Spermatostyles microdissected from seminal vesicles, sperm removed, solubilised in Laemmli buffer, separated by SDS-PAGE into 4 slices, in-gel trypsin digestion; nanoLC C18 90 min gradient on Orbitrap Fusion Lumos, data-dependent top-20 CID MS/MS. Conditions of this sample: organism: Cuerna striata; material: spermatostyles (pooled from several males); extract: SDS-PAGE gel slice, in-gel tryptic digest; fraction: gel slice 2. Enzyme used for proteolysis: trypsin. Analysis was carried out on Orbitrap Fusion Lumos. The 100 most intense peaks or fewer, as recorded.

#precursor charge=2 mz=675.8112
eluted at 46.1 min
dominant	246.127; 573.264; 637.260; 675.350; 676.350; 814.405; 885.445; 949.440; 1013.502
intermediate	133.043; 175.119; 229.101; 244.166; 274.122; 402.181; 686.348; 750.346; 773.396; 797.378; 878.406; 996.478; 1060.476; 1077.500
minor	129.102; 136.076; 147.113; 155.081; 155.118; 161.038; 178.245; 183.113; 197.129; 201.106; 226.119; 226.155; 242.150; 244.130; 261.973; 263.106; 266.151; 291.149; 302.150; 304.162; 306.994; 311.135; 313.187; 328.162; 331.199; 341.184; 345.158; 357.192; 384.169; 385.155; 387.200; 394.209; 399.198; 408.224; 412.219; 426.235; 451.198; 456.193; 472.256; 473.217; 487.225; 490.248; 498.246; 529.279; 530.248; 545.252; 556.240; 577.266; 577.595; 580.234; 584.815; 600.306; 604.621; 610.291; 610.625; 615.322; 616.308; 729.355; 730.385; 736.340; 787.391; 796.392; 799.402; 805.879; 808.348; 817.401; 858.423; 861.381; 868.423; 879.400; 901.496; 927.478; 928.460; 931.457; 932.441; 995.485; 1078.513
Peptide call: C(cam)LQAQIGEM(ox)ER - almost certain, 99%
Elemental formula: C53H91N17O20S2
Calculated monoisotopic mass: 1349.6068 Da
Matched intensity: 57%
Cleavages seen: 9 of 10
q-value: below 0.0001
Observed mass: 1349.608 Da
Peaks accounted for:
ion	m/z
a1	133.04
y1	175.12
a2	246.13
b2	274.12
y2	304.16
LQA internal	313.19
QAQ internal	328.16
b3-H2O	384.17
b3-NH3	385.16
y3-CH4SO	387.20
b3	402.18
y3	451.20
b4-NH3	456.19
b4	473.22
y9-H2O 2+	530.25
y5-CH4SO	573.26
y4	580.23
y5	637.26
y6-CH4SO	686.35
y6	750.35
y7-CH4SO	814.41
y7-NH3	861.38
y7	878.41
y8-CH4SO	885.45
y8	949.44
y9-CH4SO	1013.50
y9-NH3	1060.48
y9	1077.50
y9 13C	1078.51